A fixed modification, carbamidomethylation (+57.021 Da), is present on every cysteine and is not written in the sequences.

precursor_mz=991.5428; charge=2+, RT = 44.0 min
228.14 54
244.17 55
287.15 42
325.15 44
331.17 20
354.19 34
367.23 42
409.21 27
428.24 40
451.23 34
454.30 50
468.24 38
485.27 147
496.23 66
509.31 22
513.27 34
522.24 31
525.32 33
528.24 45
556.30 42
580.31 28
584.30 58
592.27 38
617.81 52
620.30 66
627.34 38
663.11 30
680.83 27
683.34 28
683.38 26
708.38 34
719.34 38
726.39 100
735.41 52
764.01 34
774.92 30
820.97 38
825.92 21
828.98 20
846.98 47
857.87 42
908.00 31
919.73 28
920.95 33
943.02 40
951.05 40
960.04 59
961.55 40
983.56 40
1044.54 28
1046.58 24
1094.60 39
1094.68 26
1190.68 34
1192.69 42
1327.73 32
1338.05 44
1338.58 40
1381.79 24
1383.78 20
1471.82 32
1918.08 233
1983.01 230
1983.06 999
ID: NLDGLAAAVLM[+15.9949]ASERPIPK [very likely]
Mods: oxidation on M11; Molecular formula: C86H148N24O27S; Bond coverage: 7 of 18; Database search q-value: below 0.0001
Labelled peaks: {"a5": 485.27, "y14-H2O^2": 726.39, "b5-NH3": 496.23, "b6": 584.30, "y2": 244.17, "b2": 228.14, "y14^2": 735.41, "y4": 454.30, "b3-H2O": 325.15, "y11-CH4SO": 1192.69, "b5": 513.27, "y12": 1327.73, "y9": 1044.54}

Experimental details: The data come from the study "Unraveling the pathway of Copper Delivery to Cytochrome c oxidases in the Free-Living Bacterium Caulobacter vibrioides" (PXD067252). The sample is from Caulobacter vibrioides NA1000. The sample: strain: NA1000; material: whole cells. Proteolysis was carried out with trypsin. The spectra were recorded on timsTOF Pro.